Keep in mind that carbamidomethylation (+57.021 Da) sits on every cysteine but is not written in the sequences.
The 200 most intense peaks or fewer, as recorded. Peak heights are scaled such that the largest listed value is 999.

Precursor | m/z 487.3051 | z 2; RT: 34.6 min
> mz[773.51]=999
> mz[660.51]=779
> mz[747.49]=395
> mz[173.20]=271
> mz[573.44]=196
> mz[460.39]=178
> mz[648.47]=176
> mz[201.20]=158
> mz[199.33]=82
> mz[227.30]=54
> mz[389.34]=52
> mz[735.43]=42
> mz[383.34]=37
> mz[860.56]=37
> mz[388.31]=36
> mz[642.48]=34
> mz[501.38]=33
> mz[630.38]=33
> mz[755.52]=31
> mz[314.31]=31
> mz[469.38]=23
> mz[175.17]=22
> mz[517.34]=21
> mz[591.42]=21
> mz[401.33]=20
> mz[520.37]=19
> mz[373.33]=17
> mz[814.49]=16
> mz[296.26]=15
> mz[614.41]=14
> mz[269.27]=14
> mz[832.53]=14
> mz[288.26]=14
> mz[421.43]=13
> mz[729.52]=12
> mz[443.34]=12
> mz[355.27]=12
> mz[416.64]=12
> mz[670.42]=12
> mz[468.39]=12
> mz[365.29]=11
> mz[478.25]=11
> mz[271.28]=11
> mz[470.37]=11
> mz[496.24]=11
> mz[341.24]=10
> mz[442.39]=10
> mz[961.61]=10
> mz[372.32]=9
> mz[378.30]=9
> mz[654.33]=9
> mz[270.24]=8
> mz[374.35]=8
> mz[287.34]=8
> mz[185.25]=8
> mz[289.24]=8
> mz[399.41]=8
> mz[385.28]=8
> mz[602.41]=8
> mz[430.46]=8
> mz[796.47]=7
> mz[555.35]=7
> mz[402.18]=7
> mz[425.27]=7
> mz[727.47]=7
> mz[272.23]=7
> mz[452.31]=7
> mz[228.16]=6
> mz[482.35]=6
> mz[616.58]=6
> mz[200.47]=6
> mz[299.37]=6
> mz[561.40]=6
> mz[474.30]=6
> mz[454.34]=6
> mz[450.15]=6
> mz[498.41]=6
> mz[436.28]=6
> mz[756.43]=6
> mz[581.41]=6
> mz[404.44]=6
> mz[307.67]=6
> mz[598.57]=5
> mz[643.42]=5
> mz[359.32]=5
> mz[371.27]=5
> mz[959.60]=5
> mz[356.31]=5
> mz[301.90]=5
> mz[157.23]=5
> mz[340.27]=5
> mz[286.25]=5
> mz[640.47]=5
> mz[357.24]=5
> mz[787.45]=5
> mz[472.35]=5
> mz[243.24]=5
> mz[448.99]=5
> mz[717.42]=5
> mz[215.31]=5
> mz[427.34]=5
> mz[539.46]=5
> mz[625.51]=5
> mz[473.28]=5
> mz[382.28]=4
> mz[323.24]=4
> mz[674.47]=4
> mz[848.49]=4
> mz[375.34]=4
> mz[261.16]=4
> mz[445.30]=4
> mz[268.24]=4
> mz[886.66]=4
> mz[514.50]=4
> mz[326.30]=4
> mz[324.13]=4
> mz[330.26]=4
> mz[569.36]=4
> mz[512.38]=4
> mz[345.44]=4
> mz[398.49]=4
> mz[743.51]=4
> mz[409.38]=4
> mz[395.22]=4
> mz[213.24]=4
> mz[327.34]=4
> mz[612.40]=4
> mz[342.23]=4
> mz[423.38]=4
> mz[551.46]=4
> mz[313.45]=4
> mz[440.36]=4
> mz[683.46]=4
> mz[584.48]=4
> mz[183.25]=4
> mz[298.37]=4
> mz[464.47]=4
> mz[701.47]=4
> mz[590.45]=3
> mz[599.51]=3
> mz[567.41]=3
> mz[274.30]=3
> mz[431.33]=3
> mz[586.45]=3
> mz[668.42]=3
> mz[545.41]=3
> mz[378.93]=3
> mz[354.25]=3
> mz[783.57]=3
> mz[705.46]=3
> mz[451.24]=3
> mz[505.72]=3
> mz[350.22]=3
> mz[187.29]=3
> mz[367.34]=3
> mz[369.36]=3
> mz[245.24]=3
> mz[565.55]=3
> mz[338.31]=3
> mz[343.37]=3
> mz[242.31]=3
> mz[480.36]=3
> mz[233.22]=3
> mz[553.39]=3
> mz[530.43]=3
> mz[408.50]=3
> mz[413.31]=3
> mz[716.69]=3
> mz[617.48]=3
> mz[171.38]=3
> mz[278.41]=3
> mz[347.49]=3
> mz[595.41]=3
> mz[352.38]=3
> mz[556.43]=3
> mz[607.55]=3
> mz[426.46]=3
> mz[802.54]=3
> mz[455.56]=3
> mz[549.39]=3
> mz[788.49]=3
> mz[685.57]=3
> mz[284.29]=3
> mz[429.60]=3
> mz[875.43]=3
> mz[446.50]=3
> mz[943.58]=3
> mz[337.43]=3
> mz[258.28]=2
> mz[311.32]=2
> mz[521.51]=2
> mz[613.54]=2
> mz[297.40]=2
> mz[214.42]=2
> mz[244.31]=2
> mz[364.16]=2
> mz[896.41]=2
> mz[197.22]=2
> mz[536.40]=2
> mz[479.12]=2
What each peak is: 175.17 is y1 +R, 389.34 is y3 +TI, 460.39 is y4 +A, 573.44 is y5 +L, 660.51 is y6 +S, 773.51 is y7 +I, 201.20 is b2 +SI, 314.31 is b3 +I, 401.33 is b4 +S, 642.48 is y6-H2O, 755.52 is y7-H2O, 383.34 is b4-H2O, 173.20 is a2, 402.18 is b4 isotope, 643.42 is y6-H2O isotope, 756.43 is y7-H2O isotope
Proposed sequence: SIISLATIR
Certainty: 99%
Modified residues: none; Molecular formula: C43H80N12O13; Calculated monoisotopic mass: 972.5968 Da; Precursor error: -1.2 ppm; Cleavages seen: 6 of 8; Measured neutral mass: 972.596 Da; Residues the ladder does not order: S1-I2, T7-I8

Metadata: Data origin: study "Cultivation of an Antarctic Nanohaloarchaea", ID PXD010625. The sample: run type: fraction series; organism: Candidatus Nanohaloarchaeum antarcticus with Halorubrum lacusprofundi (enrichment co-culture); material: cells (whole cell protein extract); extract: SDS-PAGE gel slice, in-gel trypsin digest; fraction: gel slice 52-95 kDa. Peptides were generated by digestion with trypsin. Note that the instrument was Orbitrap Fusion Lumos. Fragments were measured at unit resolution, so match them within 0.5 m/z.